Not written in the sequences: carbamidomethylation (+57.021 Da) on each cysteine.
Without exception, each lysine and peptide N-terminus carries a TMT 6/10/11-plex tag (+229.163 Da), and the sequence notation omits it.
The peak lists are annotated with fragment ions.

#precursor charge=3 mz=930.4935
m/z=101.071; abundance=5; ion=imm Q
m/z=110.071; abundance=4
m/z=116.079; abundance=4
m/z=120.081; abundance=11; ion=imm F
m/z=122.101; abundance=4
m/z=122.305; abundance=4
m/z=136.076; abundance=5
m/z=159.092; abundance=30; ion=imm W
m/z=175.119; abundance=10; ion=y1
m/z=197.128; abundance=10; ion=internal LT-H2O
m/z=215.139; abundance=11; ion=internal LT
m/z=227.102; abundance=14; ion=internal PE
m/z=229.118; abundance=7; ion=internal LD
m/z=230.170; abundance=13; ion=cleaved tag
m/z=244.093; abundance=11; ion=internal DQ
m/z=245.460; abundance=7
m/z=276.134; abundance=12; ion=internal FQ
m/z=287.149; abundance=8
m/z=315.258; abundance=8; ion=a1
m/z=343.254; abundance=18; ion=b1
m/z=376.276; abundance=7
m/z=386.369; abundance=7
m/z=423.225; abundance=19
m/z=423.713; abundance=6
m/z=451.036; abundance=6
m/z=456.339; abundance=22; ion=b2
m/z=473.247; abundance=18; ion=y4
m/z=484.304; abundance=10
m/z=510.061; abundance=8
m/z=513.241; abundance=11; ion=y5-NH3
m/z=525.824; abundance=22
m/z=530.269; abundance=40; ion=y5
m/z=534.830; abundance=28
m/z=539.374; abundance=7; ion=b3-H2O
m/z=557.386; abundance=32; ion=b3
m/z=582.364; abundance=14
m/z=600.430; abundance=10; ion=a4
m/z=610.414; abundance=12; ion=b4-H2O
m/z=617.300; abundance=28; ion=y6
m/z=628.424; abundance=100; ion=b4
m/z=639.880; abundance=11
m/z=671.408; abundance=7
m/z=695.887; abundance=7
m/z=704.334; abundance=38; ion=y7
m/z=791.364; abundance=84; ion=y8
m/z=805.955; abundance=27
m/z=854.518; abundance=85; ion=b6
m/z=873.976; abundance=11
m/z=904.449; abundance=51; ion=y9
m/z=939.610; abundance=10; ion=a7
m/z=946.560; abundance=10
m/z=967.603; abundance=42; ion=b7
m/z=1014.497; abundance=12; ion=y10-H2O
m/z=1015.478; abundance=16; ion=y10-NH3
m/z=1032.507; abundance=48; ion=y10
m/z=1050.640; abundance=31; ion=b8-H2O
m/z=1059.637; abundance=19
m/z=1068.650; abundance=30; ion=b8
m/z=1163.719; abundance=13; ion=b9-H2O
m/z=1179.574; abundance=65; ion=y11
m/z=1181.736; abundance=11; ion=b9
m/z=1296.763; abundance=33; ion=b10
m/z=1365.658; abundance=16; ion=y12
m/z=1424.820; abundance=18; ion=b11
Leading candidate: LLTAPELTLDQWFQLSSSGPNSR, almost certain
Elemental formula: C122[13C]4H198N31[15N]O39; Calculated mass: 2788.4598 Da; Error: -0.4 ppm; Share of listed intensity explained: 80%; Bond coverage: 19 of 22; Source protein: Extended synaptotagmin 1 (ESYT1, A0ABI7ZPZ3); Location: 564-586; Organism: Felis catus; Observed mass: 2788.459 Da; Order not fixed by the main ion series: P5-E6, P20-S22

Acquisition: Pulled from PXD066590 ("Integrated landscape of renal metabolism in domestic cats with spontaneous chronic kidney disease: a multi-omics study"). Sample source (organism): Felis catus. The sample: material: kidney medulla. Peptides were generated by digestion with trypsin. Instrument: Orbitrap Fusion Lumos.